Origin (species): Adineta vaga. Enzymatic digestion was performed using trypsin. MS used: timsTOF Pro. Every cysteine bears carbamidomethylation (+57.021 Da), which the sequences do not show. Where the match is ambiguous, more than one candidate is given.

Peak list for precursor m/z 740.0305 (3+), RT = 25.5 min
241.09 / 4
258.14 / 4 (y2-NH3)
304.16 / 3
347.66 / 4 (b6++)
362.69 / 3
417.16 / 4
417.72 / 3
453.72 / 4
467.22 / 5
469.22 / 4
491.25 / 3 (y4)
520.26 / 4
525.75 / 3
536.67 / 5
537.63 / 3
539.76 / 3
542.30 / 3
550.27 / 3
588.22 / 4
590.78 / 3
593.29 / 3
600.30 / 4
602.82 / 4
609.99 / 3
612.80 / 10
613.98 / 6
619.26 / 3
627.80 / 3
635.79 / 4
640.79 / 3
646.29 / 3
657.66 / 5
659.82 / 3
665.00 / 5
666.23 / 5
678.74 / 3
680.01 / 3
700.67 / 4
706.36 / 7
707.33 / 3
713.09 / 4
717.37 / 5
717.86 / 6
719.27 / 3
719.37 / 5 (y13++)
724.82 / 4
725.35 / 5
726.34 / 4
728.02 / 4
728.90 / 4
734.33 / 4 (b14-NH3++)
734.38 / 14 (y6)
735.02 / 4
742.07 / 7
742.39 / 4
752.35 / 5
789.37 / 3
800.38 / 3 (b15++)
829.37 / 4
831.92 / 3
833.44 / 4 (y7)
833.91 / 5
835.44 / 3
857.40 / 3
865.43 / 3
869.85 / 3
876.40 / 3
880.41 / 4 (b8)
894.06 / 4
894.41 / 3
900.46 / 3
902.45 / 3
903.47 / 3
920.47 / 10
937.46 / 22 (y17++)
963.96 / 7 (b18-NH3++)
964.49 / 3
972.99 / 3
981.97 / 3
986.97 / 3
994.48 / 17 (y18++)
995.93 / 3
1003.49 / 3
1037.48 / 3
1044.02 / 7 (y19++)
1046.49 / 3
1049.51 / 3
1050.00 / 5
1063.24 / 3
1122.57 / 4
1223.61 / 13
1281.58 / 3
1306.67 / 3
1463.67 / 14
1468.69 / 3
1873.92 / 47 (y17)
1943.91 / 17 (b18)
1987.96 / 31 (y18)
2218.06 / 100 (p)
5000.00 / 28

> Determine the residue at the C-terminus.
K = lysine.

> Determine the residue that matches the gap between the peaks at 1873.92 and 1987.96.
Peak-to-peak difference 114.04; matches asparagine (N), residue mass 114.04.

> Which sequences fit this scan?
MVNPDHSVTTTTTVDKTDQK
How sure: firm, 99%

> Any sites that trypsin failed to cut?
Cleavage did not occur after K16; the total is 1.